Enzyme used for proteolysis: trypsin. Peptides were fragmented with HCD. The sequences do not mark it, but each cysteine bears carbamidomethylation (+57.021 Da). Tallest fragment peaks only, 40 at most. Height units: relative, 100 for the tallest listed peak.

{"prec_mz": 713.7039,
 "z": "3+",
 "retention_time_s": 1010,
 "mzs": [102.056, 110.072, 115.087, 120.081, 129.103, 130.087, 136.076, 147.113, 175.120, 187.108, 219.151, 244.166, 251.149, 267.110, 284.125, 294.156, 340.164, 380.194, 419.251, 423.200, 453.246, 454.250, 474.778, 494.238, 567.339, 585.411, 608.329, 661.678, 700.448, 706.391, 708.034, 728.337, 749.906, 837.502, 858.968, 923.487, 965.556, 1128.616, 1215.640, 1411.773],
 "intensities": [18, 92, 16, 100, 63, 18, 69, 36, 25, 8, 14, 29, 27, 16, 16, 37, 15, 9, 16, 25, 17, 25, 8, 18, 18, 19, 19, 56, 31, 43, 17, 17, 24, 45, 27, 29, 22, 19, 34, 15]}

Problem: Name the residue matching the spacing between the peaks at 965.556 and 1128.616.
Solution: A residue mass of 163.063, that of tyrosine (Y), matches the observed gap of 163.060.

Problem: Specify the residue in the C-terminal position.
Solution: Residue: arginine (R).

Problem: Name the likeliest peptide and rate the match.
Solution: (+43.01)-LHEAFSPVSYQHDLALLR
Certainty: near certain

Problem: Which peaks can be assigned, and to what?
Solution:
* 102.06 = imm. E
* 110.07 = imm. H
* 120.08 = imm. F
* 129.10 = a1
* 136.08 = imm. Y
* 175.12 = y1
* 187.11 = internal VS
* 267.11 = internal HE
* 294.16 = b2
* 419.25 = y7^2
* 423.20 = b3
* 494.24 = b4
* 585.41 = y5
* 608.33 = y10^2
* 661.68 = y17^3
* 706.39 = y12^2
* 708.03 = precursor-17^3
* 728.34 = b6
* 749.91 = y13^2
* 837.50 = y7
* 858.97 = y15^2
* 923.49 = y16^2
* 965.56 = y8
* 1128.62 = y9
* 1215.64 = y10
* 1411.77 = y12